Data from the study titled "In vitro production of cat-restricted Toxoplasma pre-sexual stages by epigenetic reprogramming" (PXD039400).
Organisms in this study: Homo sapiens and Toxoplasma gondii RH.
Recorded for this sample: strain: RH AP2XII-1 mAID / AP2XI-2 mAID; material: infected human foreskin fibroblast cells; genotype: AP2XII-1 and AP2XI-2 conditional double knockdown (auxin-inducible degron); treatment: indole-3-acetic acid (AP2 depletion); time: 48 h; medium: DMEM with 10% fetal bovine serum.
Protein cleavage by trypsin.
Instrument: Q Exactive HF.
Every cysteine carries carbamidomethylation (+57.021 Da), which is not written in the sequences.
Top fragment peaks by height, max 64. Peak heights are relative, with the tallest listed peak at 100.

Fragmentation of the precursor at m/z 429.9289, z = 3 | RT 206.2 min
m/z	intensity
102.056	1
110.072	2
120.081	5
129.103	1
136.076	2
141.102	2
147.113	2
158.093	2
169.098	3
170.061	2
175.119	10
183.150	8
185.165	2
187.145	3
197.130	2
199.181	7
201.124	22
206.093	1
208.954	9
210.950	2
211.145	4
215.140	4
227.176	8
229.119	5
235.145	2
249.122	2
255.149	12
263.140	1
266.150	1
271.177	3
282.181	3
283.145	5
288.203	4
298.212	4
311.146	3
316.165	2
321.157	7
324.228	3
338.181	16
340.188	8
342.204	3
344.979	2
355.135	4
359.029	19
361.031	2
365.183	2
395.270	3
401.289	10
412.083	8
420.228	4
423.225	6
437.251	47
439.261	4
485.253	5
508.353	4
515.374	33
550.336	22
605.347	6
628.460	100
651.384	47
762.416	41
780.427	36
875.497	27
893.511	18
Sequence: LLAPIETLVYR (confidence 99%)
Elemental formula: C61H102N14O16
Theoretical neutral mass: 1286.7598 Da
Precursor error: +3.9 ppm
Matched intensity: 54%
Backbone bonds with an ion: 9 of 10
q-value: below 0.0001
Neutral mass: 1286.765 Da
Order not fixed by the main ion series: none
Identified fragments:
102.056,immonium E
136.076,immonium Y
141.102,int(AP-CO)
158.093,y1-NH3
169.098,int(AP)
175.119,y1
183.150,int(PI-CO)
187.145,int(TL-CO)
197.130,int(TL-H2O)
199.181,a2
211.145,int(PI)
215.140,int(TL)
227.176,b2
235.145,int(VY-CO)
263.140,int(VY)
282.181,int(LAP)
298.212,b3
321.157,y2-NH3
338.181,y2
340.188,int(PIE)
395.270,b4
420.228,y3-NH3
437.251,y3
508.353,b5
550.336,y4
651.384,y5
762.416,y6-H2O
780.427,y6
875.497,y7-H2O
893.511,y7